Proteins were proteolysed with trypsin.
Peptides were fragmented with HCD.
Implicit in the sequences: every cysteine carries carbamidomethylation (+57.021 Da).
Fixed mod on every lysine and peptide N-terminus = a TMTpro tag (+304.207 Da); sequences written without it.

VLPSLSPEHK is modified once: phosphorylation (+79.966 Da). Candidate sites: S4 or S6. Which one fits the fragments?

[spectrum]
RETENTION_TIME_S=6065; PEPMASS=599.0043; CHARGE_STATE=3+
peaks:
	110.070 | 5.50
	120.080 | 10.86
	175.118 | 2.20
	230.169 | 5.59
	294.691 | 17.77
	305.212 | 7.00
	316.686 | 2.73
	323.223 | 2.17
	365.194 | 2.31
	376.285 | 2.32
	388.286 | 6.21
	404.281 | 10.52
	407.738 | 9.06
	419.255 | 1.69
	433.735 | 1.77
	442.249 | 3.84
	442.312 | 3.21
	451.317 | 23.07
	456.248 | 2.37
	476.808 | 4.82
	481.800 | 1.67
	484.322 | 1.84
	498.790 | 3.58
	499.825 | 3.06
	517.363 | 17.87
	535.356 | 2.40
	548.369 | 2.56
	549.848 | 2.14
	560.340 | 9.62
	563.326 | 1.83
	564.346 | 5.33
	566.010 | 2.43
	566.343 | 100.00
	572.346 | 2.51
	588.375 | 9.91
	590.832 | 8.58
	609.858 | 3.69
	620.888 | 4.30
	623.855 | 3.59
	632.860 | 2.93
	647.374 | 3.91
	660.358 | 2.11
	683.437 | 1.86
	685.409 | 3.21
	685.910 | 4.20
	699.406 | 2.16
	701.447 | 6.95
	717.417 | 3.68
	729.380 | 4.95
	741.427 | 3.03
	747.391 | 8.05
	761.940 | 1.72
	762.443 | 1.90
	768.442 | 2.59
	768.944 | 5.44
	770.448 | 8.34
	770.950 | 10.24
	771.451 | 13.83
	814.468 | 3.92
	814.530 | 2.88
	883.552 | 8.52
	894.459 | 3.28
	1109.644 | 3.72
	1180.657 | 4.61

site: S6 | peptide: VLPSLS(+79.97)PEHK. On the basis of b4+ at 701.447 and b5+ at 814.530, the site that fits is S6, not S4.

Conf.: 99%
Matched peaks: 451.317 (y1+); 588.375 (y2+); 294.691 (y2++); 717.417 (y3+); 814.468 (y4+); 407.738 (y4++); 404.281 (b1+); 517.363 (b2+); 701.447 (b4+); 814.530 (b5+); 699.406 (y3-H2O+); 442.249 (y5-H3PO4++); 498.790 (y6-H3PO4++); 1180.657 (y8-H3PO4+); 590.832 (y8-H3PO4++); 647.374 (y9-H3PO4++); 683.437 (b4-H2O+); 883.552 (b6-H3PO4+); 1109.644 (b8-H3PO4+); 623.855 (b9-H3PO4++); 376.285 (a1+); 566.343 (precursor-H3PO4+++); 110.070 (imm H); 305.212 (tag ion)